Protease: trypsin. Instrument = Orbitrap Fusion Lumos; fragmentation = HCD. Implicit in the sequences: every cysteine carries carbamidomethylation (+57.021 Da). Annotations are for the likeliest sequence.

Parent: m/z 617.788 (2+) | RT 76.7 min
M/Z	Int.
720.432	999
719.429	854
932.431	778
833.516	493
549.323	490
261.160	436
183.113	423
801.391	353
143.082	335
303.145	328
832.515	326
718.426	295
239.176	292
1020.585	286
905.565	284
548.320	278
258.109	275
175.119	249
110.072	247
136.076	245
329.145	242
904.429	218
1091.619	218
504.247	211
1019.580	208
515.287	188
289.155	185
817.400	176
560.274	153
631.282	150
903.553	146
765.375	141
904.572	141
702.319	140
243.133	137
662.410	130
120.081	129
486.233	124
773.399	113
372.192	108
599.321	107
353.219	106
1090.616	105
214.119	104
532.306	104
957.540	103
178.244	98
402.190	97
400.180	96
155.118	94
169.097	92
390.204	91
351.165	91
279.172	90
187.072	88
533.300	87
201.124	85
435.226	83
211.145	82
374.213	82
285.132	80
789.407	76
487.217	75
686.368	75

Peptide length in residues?
Peptide length = 10 residues.

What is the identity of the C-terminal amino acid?
The residue is phenylalanine (F).

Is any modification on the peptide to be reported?
No, there is none to report.

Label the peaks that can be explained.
{"y2": 303.145, "y9 2+": 560.274, "b5": 631.282, "b6": 702.319, "b7": 801.391, "b8": 932.431, "a7": 773.399, "a8": 904.429, "Imm-H": 110.072, "Imm-F": 120.081}

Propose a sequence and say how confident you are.
DFRPDAVMHF [0.99]

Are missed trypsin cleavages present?
None were missed.

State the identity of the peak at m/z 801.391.
mz=801.391; ion=b7; description=the first 7 residues (DFRPDAV), charge 1+